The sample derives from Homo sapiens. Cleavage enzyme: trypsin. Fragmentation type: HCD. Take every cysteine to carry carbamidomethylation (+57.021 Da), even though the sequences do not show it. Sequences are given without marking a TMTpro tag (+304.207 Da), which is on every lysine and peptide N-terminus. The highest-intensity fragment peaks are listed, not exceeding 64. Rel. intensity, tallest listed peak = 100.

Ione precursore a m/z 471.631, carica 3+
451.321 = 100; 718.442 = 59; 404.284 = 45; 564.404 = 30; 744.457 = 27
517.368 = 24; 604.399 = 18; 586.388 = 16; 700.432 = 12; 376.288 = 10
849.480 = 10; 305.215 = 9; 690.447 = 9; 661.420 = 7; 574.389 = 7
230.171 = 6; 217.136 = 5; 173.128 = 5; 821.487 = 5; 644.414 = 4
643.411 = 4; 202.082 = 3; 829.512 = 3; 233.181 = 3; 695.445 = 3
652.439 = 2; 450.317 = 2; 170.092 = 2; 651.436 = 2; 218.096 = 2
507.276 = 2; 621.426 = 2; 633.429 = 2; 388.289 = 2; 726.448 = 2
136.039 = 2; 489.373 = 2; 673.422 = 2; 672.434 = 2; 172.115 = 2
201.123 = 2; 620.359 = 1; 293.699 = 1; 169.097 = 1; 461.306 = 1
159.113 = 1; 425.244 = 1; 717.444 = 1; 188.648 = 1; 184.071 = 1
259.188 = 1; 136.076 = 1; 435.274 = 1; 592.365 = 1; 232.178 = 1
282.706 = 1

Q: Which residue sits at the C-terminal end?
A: Lysine, K.

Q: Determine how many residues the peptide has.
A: A total of 7 residues.

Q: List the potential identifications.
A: VLSNMIK 99%

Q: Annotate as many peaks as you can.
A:
ion	m/z
y1	451.321
y2	564.404
y2++	282.706
y3	695.445
b1	404.284
b2	517.368
b3	604.399
b4	718.442
b5	849.480
b3-H2O	586.388
b4-H2O	700.432
a1	376.288
a2	489.373
a4	690.447
a5	821.487
internal-LS-CO	173.128
internal-SN-H2O	184.071
internal-LS	201.123
internal-SN	202.082
tag ion	305.215

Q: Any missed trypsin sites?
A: Missed sites: 0.

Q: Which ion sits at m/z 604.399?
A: m/z 604.399 is due to b3, that is, the first 3 residues (VLS), charge 1+.

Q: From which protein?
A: Ribosome biogenesis protein NSA2 homolog (NSA2, O95478), residues 101 to 107.